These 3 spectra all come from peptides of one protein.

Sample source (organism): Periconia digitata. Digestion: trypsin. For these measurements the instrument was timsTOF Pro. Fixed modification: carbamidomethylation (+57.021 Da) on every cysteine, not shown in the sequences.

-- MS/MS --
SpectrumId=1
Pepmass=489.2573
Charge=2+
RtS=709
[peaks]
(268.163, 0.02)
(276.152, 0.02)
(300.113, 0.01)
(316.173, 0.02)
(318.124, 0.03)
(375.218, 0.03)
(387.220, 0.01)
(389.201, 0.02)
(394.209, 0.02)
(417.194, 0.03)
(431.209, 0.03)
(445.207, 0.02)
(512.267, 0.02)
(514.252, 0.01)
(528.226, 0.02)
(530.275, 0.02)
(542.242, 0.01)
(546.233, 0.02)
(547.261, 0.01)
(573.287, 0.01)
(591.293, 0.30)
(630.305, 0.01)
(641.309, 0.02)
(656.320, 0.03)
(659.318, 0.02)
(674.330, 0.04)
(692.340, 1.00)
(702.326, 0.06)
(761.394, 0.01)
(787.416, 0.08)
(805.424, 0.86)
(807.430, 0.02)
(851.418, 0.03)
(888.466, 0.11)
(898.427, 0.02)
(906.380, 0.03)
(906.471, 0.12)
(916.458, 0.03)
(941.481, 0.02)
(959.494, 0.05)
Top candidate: ATLTTDVEK 99%
Matched peaks:
m/z 268.163: b3-H2O
m/z 276.152: y2
m/z 318.124: internal TTD
m/z 375.218: y3
m/z 387.220: b4
m/z 394.209: y7-H2O²⁺
m/z 417.194: internal TTDV
m/z 431.209: internal LTTD
m/z 573.287: y5-H2O
m/z 591.293: y5
m/z 674.330: y6-H2O
m/z 692.340: y6
m/z 787.416: y7-H2O
m/z 805.424: y7
m/z 888.466: y8-H2O
m/z 906.471: y8

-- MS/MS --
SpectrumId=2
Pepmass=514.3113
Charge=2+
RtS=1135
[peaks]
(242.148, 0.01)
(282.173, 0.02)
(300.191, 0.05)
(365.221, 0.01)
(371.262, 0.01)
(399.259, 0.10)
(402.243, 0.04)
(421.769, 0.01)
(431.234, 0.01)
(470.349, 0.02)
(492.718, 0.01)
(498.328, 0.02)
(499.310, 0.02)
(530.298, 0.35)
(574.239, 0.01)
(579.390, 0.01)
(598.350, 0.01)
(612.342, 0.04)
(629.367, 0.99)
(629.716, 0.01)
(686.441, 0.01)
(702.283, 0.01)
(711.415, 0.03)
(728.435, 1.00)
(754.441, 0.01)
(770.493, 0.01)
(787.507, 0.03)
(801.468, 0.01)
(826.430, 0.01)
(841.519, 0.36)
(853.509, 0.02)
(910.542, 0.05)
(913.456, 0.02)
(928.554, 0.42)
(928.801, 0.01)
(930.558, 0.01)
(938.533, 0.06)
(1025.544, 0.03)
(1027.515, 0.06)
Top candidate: VSIVVQQVR 99%
Matched peaks:
m/z 300.191: b3
m/z 371.262: a4
m/z 399.259: b4
m/z 402.243: y3
m/z 498.328: b5
m/z 530.298: y4
m/z 612.342: y5-NH3
m/z 629.367: y5
m/z 711.415: y6-NH3
m/z 728.435: y6
m/z 754.441: b7
m/z 841.519: y7
m/z 853.509: b8
m/z 910.542: y8-H2O
m/z 928.554: y8

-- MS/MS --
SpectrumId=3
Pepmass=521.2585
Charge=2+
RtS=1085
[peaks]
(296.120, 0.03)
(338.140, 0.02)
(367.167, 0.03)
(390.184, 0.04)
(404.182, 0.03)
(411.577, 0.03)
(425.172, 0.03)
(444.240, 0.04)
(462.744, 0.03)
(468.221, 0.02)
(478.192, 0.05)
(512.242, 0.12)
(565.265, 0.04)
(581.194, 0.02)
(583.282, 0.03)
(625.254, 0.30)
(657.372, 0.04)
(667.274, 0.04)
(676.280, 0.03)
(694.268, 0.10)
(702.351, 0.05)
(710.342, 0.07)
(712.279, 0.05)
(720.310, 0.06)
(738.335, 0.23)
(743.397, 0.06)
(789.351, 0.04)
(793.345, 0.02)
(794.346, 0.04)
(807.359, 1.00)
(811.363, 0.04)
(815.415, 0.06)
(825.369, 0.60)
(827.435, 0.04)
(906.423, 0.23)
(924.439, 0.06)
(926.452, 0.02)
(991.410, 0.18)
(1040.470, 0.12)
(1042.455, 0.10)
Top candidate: ASHAEELSVV 98%
Matched peaks:
m/z 367.167: b4
m/z 404.182: b8-H2O²⁺
m/z 425.172: internal SHAE
m/z 625.254: b6
m/z 710.342: a7
m/z 738.335: b7
m/z 807.359: b8-H2O
m/z 825.369: b8
m/z 906.423: b9-H2O
m/z 924.439: b9

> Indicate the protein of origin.
Uncharacterized protein (PDIGIT_LOCUS7175, A0A9W4UFV2).

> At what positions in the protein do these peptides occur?
VSIVVQQVR (248-256), ASHAEELSVV (568-577), ATLTTDVEK (1031-1039).

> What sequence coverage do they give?
They cover 2% of the protein, 28 of its 1320 residues.